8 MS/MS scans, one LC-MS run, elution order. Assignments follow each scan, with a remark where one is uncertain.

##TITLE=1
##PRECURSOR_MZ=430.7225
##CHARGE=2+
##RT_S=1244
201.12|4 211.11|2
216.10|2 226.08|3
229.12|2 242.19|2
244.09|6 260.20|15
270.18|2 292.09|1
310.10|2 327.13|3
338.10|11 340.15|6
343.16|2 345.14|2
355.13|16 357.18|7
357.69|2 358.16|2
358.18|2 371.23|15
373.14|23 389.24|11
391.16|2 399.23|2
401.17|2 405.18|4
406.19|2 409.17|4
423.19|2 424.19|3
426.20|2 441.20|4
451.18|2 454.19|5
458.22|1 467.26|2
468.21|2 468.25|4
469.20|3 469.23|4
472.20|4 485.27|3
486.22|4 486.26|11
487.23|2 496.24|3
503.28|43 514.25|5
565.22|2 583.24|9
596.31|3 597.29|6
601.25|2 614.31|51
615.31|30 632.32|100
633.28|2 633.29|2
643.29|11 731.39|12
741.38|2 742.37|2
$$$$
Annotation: no assignments
Top hit: unassigned

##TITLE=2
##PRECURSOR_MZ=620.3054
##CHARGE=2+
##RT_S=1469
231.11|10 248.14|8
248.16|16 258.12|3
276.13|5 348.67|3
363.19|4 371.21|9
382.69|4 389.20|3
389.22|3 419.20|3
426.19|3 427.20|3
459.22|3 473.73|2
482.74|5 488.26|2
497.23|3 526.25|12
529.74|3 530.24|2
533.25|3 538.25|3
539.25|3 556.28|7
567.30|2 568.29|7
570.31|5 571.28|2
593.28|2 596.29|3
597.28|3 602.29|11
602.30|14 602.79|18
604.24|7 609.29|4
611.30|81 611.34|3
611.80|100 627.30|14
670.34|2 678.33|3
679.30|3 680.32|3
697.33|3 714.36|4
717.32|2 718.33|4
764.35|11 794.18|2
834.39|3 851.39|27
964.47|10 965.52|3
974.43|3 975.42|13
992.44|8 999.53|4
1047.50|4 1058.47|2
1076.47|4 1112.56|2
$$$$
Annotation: 611.80: precursor-NH3++, 611.30: precursor-H2O++, 851.39: y7+, 248.16: y2+, 627.30: y5+, 975.42: b8-NH3+, 526.25: y4+, 764.35: y6+, 964.47: y8+, 371.21: b3-H2O+, 992.44: b8+, 248.14: a2+, 556.28: y9++, 276.13: b2+, 482.74: y8++, 382.69: y6++, 363.19: y3+, 609.29: y5-H2O+, 714.36: b6+, 1076.47: b9-NH3+, 426.19: y7++, 974.43: b8-H2O+, 258.12: b2-H2O+, 697.33: b6-NH3+, 596.29: b5-NH3+, 459.22: b4-NH3+, 348.67: b6-H2O++, 389.22: b3+, 538.25: b9-H2O++, 473.73: y8-H2O++
Top hit: QFISHTYDTK
Confidence: 99%
Modified residues: none; Error: +2.5 ppm; Matched intensity: 72%; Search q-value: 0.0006

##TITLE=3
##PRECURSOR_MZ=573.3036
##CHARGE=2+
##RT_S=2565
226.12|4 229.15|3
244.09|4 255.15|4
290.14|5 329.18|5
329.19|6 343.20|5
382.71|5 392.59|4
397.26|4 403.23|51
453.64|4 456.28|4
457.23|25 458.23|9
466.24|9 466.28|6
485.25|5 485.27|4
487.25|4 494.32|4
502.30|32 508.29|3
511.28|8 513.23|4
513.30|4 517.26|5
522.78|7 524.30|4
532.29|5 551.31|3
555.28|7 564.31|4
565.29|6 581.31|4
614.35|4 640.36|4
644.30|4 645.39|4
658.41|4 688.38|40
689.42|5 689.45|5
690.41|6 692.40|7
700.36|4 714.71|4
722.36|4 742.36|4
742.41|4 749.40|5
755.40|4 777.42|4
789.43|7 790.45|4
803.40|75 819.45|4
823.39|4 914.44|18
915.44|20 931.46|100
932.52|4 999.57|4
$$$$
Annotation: 931.46: y7+, 803.40: y6+, 403.23: y3+, 688.38: y5+, 502.30: y4+, 457.23: y7-H2O++, 915.44: y7-NH3+ M+1, 914.44: y7-NH3+, 458.23: b4+, 466.24: y7++, 522.78: y8++, 343.20: b3+, 290.14: y2+, 244.09: QD internal, 485.27: y4-NH3+, 644.30: b5+
Top hit: TIQDWVIDR
Confidence: 99%
Modified residues: none; Error: +4.3 ppm; Matched intensity: 66%; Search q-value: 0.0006

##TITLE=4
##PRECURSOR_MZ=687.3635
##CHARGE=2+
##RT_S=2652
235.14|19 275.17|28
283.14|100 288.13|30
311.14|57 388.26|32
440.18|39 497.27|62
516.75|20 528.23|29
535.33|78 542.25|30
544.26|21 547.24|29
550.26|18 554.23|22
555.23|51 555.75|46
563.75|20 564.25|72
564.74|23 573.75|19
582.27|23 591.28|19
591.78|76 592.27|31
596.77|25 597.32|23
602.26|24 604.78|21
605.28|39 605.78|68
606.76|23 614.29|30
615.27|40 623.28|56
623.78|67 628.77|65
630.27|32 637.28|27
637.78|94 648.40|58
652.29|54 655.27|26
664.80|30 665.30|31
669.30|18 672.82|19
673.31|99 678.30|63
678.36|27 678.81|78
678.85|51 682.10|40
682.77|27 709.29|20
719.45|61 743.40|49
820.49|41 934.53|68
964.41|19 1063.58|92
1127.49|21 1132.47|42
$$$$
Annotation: 283.14: a2+, 1063.58: y9+, 535.33: y4+, 934.53: y8+, 719.45: y6+, 648.40: y5+, 311.14: b2+, 678.85: precursor-NH3++, 820.49: y7+, 440.18: b3+, 388.26: y3+, 275.17: y2+, 678.36: precursor-H2O++, 655.27: b5+, 597.32: y10-NH3++, 554.23: b4+, 709.29: b6-NH3+
Top hit: YFENTAIFIQK
Confidence: 99%
Modified residues: none; Error: +7.1 ppm; Matched intensity: 31%; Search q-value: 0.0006

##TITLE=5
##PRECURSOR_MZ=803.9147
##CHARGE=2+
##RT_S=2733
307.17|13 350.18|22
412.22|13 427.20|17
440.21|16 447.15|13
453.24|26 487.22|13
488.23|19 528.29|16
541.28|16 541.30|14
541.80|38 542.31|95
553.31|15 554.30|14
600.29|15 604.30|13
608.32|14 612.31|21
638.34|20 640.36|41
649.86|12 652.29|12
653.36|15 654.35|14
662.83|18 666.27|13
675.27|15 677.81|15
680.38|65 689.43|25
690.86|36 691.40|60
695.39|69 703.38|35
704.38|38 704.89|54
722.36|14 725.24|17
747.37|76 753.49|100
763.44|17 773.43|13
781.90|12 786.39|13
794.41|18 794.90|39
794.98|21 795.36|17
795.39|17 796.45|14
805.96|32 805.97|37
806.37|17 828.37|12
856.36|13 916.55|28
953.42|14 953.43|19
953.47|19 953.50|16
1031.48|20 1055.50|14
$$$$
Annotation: 747.37: y13++, 794.90: precursor-H2O++, 703.38: y6+, 953.47: y8+, 795.39: precursor-NH3++, 440.21: b4+, 654.35: b6+, 604.30: y5+, 412.22: a4+
Top hit: IPNDLTSYVSDNLR
Confidence: 90%
Modified residues: none; Error: +9.3 ppm; Matched intensity: 15%; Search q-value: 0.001

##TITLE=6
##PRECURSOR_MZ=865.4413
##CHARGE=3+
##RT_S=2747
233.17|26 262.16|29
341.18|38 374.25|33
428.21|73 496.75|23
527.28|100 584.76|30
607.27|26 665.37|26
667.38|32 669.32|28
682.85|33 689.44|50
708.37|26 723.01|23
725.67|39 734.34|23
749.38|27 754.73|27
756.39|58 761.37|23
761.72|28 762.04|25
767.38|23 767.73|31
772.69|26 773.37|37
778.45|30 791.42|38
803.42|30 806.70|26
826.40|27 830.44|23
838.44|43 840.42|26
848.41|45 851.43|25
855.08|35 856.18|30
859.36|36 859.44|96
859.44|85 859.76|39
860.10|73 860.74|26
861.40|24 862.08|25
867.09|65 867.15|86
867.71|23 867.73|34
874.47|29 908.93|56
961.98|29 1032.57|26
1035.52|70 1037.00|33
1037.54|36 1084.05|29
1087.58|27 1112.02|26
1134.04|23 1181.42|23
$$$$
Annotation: 859.44: precursor-H2O+++, 860.10: precursor-NH3+++ M+1, 908.93: y16++, 848.41: y7+, 859.76: precursor-NH3+++, 374.25: b3+, 778.45: b6+, 665.37: b5+, 233.17: a2+, 830.44: b14++
Top hit: LFIYQIPDKELNANSEITDKNE
Confidence: 60%
Competing matches: anything else (40%)

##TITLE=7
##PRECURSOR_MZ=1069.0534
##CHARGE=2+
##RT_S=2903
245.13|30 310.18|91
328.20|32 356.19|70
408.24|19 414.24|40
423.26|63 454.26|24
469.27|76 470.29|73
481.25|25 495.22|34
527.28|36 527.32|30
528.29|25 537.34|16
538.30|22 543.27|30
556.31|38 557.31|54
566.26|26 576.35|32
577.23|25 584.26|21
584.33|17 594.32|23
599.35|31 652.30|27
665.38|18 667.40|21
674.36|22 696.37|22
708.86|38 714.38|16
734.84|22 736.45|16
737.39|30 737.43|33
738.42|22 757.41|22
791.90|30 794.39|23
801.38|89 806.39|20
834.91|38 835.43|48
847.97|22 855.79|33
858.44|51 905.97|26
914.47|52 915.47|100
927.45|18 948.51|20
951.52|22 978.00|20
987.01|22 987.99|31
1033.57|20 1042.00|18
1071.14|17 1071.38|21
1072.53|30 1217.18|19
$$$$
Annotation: 310.18: y2+, 801.38: b16++, 469.27: b5+, 356.19: b4+, 423.26: y3+, 914.47: b18++, 834.91: y15++, 556.31: b6+, 328.20: a4+, 987.01: b19-H2O++, 538.30: b6-H2O+, 696.37: b8-H2O+, 665.38: y5+, 714.38: b8+
Top hit: GANLLSSAEDTKDVAEILYK
Confidence: 90%
Modified residues: none; Error: -1.3 ppm; Matched intensity: 31%; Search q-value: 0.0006

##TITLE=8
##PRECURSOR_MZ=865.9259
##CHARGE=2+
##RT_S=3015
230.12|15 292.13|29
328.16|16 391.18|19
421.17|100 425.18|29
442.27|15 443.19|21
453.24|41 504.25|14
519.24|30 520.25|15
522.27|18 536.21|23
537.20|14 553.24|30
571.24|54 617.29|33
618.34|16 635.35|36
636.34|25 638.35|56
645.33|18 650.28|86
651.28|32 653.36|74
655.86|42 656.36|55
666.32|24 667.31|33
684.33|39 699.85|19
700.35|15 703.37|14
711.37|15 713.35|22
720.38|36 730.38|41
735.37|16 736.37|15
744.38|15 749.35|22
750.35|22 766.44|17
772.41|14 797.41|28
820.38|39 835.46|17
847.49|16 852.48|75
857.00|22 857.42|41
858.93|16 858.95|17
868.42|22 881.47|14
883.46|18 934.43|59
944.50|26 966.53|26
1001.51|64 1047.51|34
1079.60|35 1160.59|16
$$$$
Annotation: 650.28: y5+, 934.43: y8+, 571.24: b5+, 857.42: precursor-NH3++, 684.33: b6+, 820.38: y7+, 1047.51: y9+, 667.31: b6-NH3+, 553.24: b5-H2O+, 519.24: y4+, 425.18: b4-H2O+, 797.41: b7+, 666.32: b6-H2O+, 749.35: y6+, 443.19: b4+, 391.18: y3+, 699.85: y12-H2O++, 1160.59: y10+, 328.16: AQQ internal, 735.37: y13-H2O++, 700.35: y12-NH3++, 744.38: y13++
Top hit: ENAQQLLNAVMQDEK
Confidence: 99%
Modified residues: none; Error: +3.9 ppm; Matched intensity: 36%; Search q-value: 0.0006

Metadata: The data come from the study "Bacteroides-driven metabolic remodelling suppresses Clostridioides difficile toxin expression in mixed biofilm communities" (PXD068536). The sample under study is from Phocaeicola dorei CL02T00C15. Sample conditions: strain: CL02T00C15; medium: SAB+ broth. Digested with trypsin. Instrument of acquisition: timsTOF Pro.